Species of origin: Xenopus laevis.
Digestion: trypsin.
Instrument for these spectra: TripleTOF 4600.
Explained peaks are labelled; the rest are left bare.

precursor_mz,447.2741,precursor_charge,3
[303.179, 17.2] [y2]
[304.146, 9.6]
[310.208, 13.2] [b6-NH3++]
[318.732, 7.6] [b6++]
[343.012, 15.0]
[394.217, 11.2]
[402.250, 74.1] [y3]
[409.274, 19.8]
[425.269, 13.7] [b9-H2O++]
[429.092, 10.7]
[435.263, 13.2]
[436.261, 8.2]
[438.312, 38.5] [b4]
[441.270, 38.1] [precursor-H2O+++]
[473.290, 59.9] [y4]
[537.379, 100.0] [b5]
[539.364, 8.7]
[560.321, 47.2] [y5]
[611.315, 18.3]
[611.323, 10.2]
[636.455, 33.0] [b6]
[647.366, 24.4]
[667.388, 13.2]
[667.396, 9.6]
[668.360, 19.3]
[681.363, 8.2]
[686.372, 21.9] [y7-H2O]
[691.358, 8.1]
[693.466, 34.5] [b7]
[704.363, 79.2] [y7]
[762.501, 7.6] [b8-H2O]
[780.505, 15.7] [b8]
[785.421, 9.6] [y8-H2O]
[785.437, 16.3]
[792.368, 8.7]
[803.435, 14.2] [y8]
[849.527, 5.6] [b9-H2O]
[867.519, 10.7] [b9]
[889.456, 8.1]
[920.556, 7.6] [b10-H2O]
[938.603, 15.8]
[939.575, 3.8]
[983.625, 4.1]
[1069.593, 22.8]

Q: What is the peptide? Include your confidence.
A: KPIVVVGSSAVQR
Est. probability: 99%